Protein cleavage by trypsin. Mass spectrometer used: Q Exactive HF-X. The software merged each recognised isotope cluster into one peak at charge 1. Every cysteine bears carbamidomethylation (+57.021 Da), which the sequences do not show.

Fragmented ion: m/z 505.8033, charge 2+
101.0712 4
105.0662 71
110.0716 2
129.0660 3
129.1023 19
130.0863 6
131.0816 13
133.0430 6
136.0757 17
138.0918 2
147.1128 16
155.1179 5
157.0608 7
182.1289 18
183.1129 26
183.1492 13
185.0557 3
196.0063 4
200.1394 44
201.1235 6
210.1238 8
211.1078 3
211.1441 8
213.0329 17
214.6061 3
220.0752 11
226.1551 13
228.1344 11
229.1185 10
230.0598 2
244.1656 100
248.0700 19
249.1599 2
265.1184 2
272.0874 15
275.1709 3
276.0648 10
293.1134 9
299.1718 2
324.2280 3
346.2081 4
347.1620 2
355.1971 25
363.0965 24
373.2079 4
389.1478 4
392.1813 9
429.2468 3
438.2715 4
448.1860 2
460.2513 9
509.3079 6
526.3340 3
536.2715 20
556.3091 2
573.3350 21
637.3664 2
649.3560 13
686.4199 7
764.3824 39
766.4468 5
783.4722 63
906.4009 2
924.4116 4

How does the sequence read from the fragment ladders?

At charge 2+, a precursor m/z of 505.8033 gives a neutral mass of 1009.592 Da.

y series, read from the C-terminus, beginning at water plus a proton (19.018):
y1 147.1128: +128.0950 = K
y2 275.1709: +128.0581 = Q
y3 346.2081: +71.0372 = A
y4 460.2513: +114.0432 = N
y5 573.3350: +113.0837 = L/I
y6 686.4199: +113.0849 = L/I
y7 783.4722: +97.0523 = P
From the final y ion to the full peptide (MH+): 227.13 = possibly A + R, or L/I + N, or Q + V (order not shown)

The b ions, taken from the N-terminus, build up from a proton (1.007):
b2 228.1344: +227.1271 = possibly A + R, or L/I + N, or Q + V (order not shown)
b4 438.2715: +210.1371 = possibly L/I + P (order not shown)

What the steps support is <gap 227.1271>PLLNAQK; they leave the rest open. Mass does not tell L from I, so L stands for either.

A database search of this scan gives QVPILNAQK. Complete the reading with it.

The gap of 227.1271 is QV, calculated 227.127.
The whole peptide comes to 1009.592 Da, against 1009.592 measured.

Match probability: 99%
Peaks accounted for: 147.11 (y1 +K); 275.17 (y2 +Q); 346.21 (y3 +A); 460.25 (y4 +N); 573.34 (y5 +L); 686.42 (y6 +I); 783.47 (y7 +P); 228.13 (b2 +QV); 438.27 (b4 +PI); 129.10 (y1-H2O); 130.09 (y1-NH3); 556.31 (y5-NH3); 766.45 (y7-NH3); 210.12 (b2-H2O); 211.11 (b2-NH3); 101.07 (a1); 200.14 (a2); 299.17 (internal LNA); 324.23 (internal PIL); 509.31 (internal PILNA); 637.37 (internal PILNAQ)